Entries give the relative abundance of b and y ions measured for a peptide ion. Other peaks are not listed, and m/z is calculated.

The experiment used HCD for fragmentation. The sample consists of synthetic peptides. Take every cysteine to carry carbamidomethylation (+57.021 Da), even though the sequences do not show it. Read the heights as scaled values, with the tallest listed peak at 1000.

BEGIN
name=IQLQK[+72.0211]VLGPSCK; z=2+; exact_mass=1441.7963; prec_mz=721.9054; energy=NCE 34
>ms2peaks
> 147.113 ... 204 <y1>
> 242.150 ... 1000 <b2>
> 355.234 ... 157 <b3>
> 548.250 ... 379 <y5>
> 683.409 ... 96 <b5>
> 960.518 ... 598 <y8>
END

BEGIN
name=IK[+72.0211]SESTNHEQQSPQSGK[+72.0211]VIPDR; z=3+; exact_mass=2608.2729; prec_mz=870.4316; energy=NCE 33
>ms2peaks
> 175.119 ... 416 <y1>
> 314.207 ... 407 <b2>
> 387.199 ... 1000 <y3>
> 401.239 ... 111 <b3>
> 500.283 ... 360 <y4>
> 584.820 ... 241 <y10++>
> 599.351 ... 242 <y5>
> 721.331 ... 41 <b12++>
> 799.467 ... 94 <y6>
> 856.489 ... 231 <y7>
> 889.445 ... 66 <y15++>
> 943.521 ... 528 <y8>
> 1040.506 ... 62 <y18++>
> 1071.579 ... 133 <y9>
> 1148.544 ... 365 <y20++>
> 1168.632 ... 737 <y10>
> 1226.565 ... 105 <b10>
> 1248.602 ... 52 <y21++>
> 1255.664 ... 321 <y11>
> 1354.623 ... 123 <b11>
> 1383.723 ... 112 <y12>
> 1441.655 ... 90 <b12>
> 1511.781 ... 126 <y13>
> 1640.824 ... 75 <y14>
END

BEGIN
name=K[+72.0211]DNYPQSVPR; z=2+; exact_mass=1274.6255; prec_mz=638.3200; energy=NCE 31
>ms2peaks
> 175.119 ... 855 <y1>
> 272.172 ... 317 <y2>
> 316.150 ... 360 <b2>
> 371.240 ... 94 <y3>
> 430.193 ... 452 <b3>
> 458.272 ... 65 <y4>
> 586.331 ... 17 <y5>
> 593.257 ... 290 <b4>
> 683.383 ... 1000 <y6>
> 846.447 ... 212 <y7>
> 960.490 ... 116 <y8>
> 1004.468 ... 6 <b8>
> 1075.517 ... 81 <y9>
END

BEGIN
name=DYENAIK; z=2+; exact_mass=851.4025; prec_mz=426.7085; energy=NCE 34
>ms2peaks
> 147.113 ... 797 <y1>
> 260.197 ... 466 <y2>
> 279.098 ... 184 <b2>
> 331.234 ... 266 <y3>
> 408.140 ... 30 <b3>
> 445.277 ... 432 <y4>
> 522.183 ... 25 <b4>
> 574.320 ... 1000 <y5>
> 593.220 ... 69 <b5>
> 737.383 ... 75 <y6>
END

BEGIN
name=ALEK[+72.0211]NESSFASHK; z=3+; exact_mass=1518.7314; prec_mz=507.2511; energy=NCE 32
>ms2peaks
> 147.113 ... 298 <y1>
> 185.128 ... 1000 <b2>
> 284.172 ... 426 <y2>
> 295.158 ... 224 <y5++>
> 314.171 ... 181 <b3>
> 314.669 ... 18 <b5++>
> 338.674 ... 77 <y6++>
> 371.204 ... 385 <y3>
> 379.190 ... 70 <b6++>
> 382.190 ... 167 <y7++>
> 442.241 ... 557 <y4>
> 446.712 ... 15 <y8++>
> 503.733 ... 39 <y9++>
> 514.287 ... 132 <b4>
> 575.275 ... 10 <b10++>
> 589.309 ... 555 <y5>
> 603.791 ... 280 <y10++>
> 628.330 ... 56 <b5>
> 668.312 ... 252 <y11++>
> 676.341 ... 715 <y6>
> 687.320 ... 7 <b12++>
> 724.854 ... 77 <y12++>
> 757.373 ... 132 <b6>
> 763.373 ... 733 <y7>
> 892.416 ... 224 <y8>
> 931.437 ... 4 <b8>
> 1006.459 ... 453 <y9>
> 1206.575 ... 27 <y10>
END

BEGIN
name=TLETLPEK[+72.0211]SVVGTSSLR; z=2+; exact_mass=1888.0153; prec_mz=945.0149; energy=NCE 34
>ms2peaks
> 175.119 ... 138 <y1>
> 215.139 ... 213 <b2>
> 288.203 ... 12 <y2>
> 344.182 ... 103 <b3>
> 375.235 ... 15 <y3>
> 445.229 ... 92 <b4>
> 462.267 ... 22 <y4>
> 558.313 ... 15 <b5>
> 563.315 ... 19 <y5>
> 620.336 ... 147 <y6>
> 666.362 ... 83 <y12++>
> 719.405 ... 99 <y7>
> 818.473 ... 62 <y8>
> 905.505 ... 147 <y9>
> 1105.621 ... 106 <y10>
> 1234.664 ... 46 <y11>
> 1331.717 ... 1000 <y12>
> 1427.763 ... 11 <b13>
> 1444.801 ... 62 <y13>
> 1545.848 ... 37 <y14>
> 1674.891 ... 18 <y15>
END

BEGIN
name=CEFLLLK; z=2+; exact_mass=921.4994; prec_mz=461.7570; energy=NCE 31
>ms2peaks
> 147.113 ... 1000 <y1>
> 243.686 ... 8 <y4++>
> 260.197 ... 696 <y2>
> 290.081 ... 524 <b2>
> 317.220 ... 49 <y5++>
> 373.281 ... 324 <y3>
> 381.742 ... 3 <y6++>
> 437.149 ... 381 <b3>
> 486.365 ... 249 <y4>
> 550.233 ... 231 <b4>
> 633.433 ... 842 <y5>
> 663.317 ... 30 <b5>
> 762.476 ... 295 <y6>
> 776.401 ... 9 <b6>
END

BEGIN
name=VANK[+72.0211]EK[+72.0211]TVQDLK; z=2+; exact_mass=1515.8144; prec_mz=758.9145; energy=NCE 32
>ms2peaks
> 147.113 ... 588 <y1>
> 171.113 ... 498 <b2>
> 260.197 ... 402 <y2>
> 285.156 ... 275 <b3>
> 375.224 ... 260 <y3>
> 485.272 ... 250 <b4>
> 503.282 ... 336 <y4>
> 602.351 ... 295 <y5>
> 614.314 ... 125 <b5>
> 616.840 ... 189 <y9++>
> 673.862 ... 132 <y10++>
> 703.398 ... 568 <y6>
> 709.380 ... 27 <y11++>
> 814.430 ... 51 <b6>
> 903.515 ... 759 <y7>
> 1014.547 ... 149 <b8>
> 1032.557 ... 1000 <y8>
> 1142.605 ... 8 <b9>
> 1232.673 ... 247 <y9>
> 1346.716 ... 49 <y10>
> 1417.753 ... 72 <y11>
END

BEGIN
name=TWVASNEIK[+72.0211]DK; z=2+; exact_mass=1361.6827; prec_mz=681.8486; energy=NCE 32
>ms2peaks
> 147.113 ... 115 <y1>
> 262.140 ... 101 <y2>
> 288.134 ... 1000 <b2>
> 387.203 ... 219 <b3>
> 458.240 ... 39 <b4>
> 462.256 ... 127 <y3>
> 551.282 ... 9 <b9++>
> 575.340 ... 150 <y4>
> 608.796 ... 13 <b10++>
> 659.315 ... 5 <b6>
> 704.383 ... 32 <y5>
> 788.357 ... 3 <b7>
> 818.425 ... 46 <y6>
> 901.441 ... 5 <b8>
> 976.495 ... 446 <y8>
> 1075.563 ... 495 <y9>
> 1216.584 ... 20 <b10>
END

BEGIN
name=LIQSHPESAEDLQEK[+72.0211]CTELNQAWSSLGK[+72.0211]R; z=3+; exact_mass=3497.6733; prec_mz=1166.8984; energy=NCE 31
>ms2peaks
> 175.119 ... 376 <y1>
> 227.175 ... 28 <b2>
> 355.234 ... 27 <b3>
> 360.206 ... 17 <y6++>
> 375.235 ... 203 <y2>
> 432.257 ... 834 <y3>
> 442.266 ... 9 <b4>
> 453.246 ... 4 <y7++>
> 545.341 ... 284 <y4>
> 546.770 ... 9 <b10++>
> 579.325 ... 105 <b5>
> 604.283 ... 109 <b11++>
> 632.373 ... 378 <y5>
> 660.825 ... 59 <b12++>
> 666.357 ... 39 <y11++>
> 719.405 ... 1000 <y6>
> 724.854 ... 29 <b13++>
> 789.376 ... 66 <b14++>
> 805.420 ... 46 <b7>
> 889.434 ... 54 <b15++>
> 892.452 ... 41 <b8>
> 905.484 ... 722 <y7>
> 963.489 ... 71 <b9>
> 976.521 ... 628 <y8>
> 1019.973 ... 5 <b17++>
> 1084.494 ... 35 <b18++>
> 1090.026 ... 9 <y17++>
> 1092.532 ... 101 <b10>
> 1104.580 ... 351 <y9>
> 1198.058 ... 7 <b20++>
> 1207.559 ... 191 <b11>
> 1218.623 ... 477 <y10>
> 1262.087 ... 63 <b21++>
> 1268.603 ... 13 <y20++>
> 1297.606 ... 3 <b22++>
> 1320.643 ... 143 <b12>
> 1331.707 ... 197 <y11>
> 1434.161 ... 26 <b24++>
> 1448.702 ... 183 <b13>
> 1460.749 ... 94 <y12>
> 1561.797 ... 41 <y13>
> 1577.744 ... 198 <b14>
> 1693.302 ... 5 <y28++>
> 1777.860 ... 90 <b15>
> 1937.891 ... 4 <b16>
END